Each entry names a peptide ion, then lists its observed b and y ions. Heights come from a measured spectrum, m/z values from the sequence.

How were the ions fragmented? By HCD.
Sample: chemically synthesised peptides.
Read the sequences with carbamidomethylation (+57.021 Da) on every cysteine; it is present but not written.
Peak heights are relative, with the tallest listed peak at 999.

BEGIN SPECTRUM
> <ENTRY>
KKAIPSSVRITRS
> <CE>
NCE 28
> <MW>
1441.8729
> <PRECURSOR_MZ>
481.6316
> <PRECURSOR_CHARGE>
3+
m/z, Intensität, Zuordnung
106.0499, 18, y1
129.1022, 316, b2++
257.1972, 77, b2
328.2343, 19, b3
441.3184, 25, b4
476.2827, 438, y4
501.7882, 252, y9++
558.3302, 100, y10++
593.8488, 999, y11++
657.8962, 794, y12++
END SPECTRUM

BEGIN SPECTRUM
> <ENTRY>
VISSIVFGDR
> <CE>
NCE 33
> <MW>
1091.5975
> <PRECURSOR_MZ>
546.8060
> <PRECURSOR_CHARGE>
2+
m/z, Intensität, Zuordnung
175.1190, 280, y1
213.1598, 445, b2
297.1557, 14, y5++
300.1918, 65, b3
347.1674, 98, y3
387.2238, 53, b4
397.2138, 18, y7++
494.2358, 217, y4
593.3042, 362, y5
706.3882, 98, y6
793.4203, 160, y7
880.4523, 999, y8
993.5364, 57, y9
END SPECTRUM

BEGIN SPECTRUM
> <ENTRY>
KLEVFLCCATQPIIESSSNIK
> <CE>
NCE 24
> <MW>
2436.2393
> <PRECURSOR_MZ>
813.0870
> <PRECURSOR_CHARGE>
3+
m/z, Intensität, Zuordnung
147.1128, 27, y1
242.1863, 19, b2
260.1969, 13, y2
365.7285, 23, b6++
371.2289, 44, b3
374.2398, 20, y3
439.2349, 17, y8++
445.7439, 21, b7++
461.2718, 38, y4
470.2973, 141, b4
495.7769, 4, y9++
525.7592, 25, b8++
544.3033, 744, y10++
548.3038, 57, y5
561.2777, 53, b9++
608.3326, 36, y11++
611.8016, 130, b10++
617.3657, 105, b5
635.3359, 169, y6
658.8564, 7, y12++
675.8309, 96, b11++
724.3572, 77, b12++
730.4498, 178, b6
764.3785, 280, y7
774.3903, 6, y14++
780.8993, 37, b13++
837.4413, 18, b14++
854.4056, 17, y15++
877.4625, 375, y8
890.4804, 97, b7
901.9626, 7, b15++
910.9477, 4, y16++
990.5466, 80, y9
1050.5111, 54, b8
1087.5994, 999, y10
1121.5482, 112, b9
1146.0741, 4, b20++
1215.6580, 54, y11
1222.5958, 95, b10
1316.7056, 34, y12
1350.6544, 222, b11
1387.7427, 7, y13
1547.7734, 5, y14
1560.7913, 12, b13
END SPECTRUM

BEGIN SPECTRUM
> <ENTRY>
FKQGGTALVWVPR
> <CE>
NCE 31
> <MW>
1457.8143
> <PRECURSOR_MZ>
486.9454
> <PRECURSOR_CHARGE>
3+
m/z, Intensität, Zuordnung
175.1190, 241, y1
186.1237, 7, y3++
272.1717, 237, y2
276.1707, 39, b2
279.1634, 42, y4++
328.6976, 32, y5++
345.6821, 16, b7++
371.2401, 260, y3
402.2242, 26, b8++
544.7980, 47, b10++
557.3195, 999, y4
594.3322, 22, b11++
619.3198, 29, b6
656.3802, 366, y12++
656.3879, 366, y5
690.3569, 175, b7
769.4719, 51, y6
803.4410, 189, b8
902.5094, 55, b9
END SPECTRUM

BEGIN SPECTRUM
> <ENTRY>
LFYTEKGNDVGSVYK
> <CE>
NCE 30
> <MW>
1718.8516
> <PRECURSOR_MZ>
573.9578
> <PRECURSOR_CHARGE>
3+
m/z, Intensität, Zuordnung
147.1128, 531, y1
261.1598, 362, b2
310.1761, 254, y2
409.2445, 68, y3
525.2708, 68, b4
533.7800, 157, y10++
553.2980, 230, y5
598.3013, 76, y11++
648.8251, 327, y12++
652.3665, 122, y6
654.3134, 82, b5
656.3144, 147, b12++
705.8486, 66, b13++
730.3568, 999, y13++
767.3934, 74, y7
803.8910, 294, y14++
839.4298, 248, b7
938.4578, 206, y9
1066.5527, 86, y10
END SPECTRUM

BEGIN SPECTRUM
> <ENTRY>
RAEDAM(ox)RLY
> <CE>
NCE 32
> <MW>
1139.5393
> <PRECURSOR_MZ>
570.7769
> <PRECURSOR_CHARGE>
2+
m/z, Intensität, Zuordnung
182.0812, 291, y1
295.1652, 102, y2
357.1881, 163, b3
423.6980, 186, b7++
451.2664, 61, y3
472.2150, 999, b4
480.2400, 189, b8++
543.2521, 221, b5
669.3389, 241, y5
690.2875, 48, b6
913.4084, 51, y7
984.4455, 39, y8
END SPECTRUM

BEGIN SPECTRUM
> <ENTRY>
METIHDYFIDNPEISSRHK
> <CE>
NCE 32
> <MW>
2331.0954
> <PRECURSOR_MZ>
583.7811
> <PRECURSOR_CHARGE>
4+
m/z, Intensität, Zuordnung
147.1128, 455, y1
261.0904, 228, b2
364.1576, 227, b6++
477.2618, 887, y8++
534.2833, 470, y9++
591.7968, 535, y10++
614.3369, 999, y5
619.9675, 448, y15+++
633.2790, 153, b10++
648.3387, 346, y11++
691.3447, 558, y17+++
721.8730, 447, y12++
727.4210, 544, y6
734.3589, 702, y18+++
803.4046, 299, y13++
860.9181, 430, y14++
890.3713, 211, b7
953.5163, 302, y8
1037.4397, 240, b8
1067.5592, 194, y9
END SPECTRUM

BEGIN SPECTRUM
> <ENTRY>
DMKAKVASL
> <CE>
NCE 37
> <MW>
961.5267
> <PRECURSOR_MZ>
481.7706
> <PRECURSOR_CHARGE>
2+
m/z, Intensität, Zuordnung
132.1019, 999, y1
219.1339, 984, y2
247.0747, 130, b2
358.7369, 127, y7++
446.2068, 396, b4
517.3344, 361, y5
574.3018, 225, b5
588.3715, 611, y6
673.3702, 170, b6
716.4665, 558, y7
END SPECTRUM

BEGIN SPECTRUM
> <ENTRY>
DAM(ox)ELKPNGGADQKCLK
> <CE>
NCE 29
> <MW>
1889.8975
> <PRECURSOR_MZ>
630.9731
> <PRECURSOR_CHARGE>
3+
m/z, Intensität, Zuordnung
147.1128, 143, y1
187.0713, 350, b2
260.1969, 67, y2
334.1067, 351, b3
338.6942, 136, y5++
396.2076, 99, y6++
420.2275, 163, y3
431.7262, 61, y7++
460.2369, 69, y8++
463.1493, 298, b4
488.7477, 103, y9++
515.2371, 49, b10++
545.7691, 55, y10++
548.3225, 114, y4
550.7557, 26, b11++
576.2334, 164, b5
594.2955, 999, y11++
658.3430, 641, y12++
676.3810, 170, y5
714.8850, 495, y13++
779.4063, 866, y14++
791.4080, 181, y6
801.3811, 21, b7
816.3613, 50, b15++
852.9240, 566, y15++
862.4451, 96, y7
872.9033, 60, b16++
915.4241, 29, b8
919.4666, 79, y8
976.4880, 98, y9
1029.4669, 46, b10
1090.5310, 50, y10
1100.5040, 24, b11
1187.5837, 345, y11
1215.5310, 52, b12
END SPECTRUM

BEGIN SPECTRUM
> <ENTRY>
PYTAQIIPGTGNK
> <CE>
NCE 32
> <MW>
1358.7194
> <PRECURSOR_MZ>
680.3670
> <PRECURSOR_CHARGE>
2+
m/z, Intensität, Zuordnung
147.1128, 393, y1
261.1234, 280, b2
261.1557, 55, y2
362.1711, 173, b3
433.2082, 91, b4
476.2463, 91, y5
561.2667, 180, b5
573.2991, 999, y6
674.3508, 161, b6
686.3832, 190, y7
799.4672, 106, y8
927.5258, 94, y9
998.5629, 59, y10
1099.6106, 162, y11
1262.6740, 242, y12
END SPECTRUM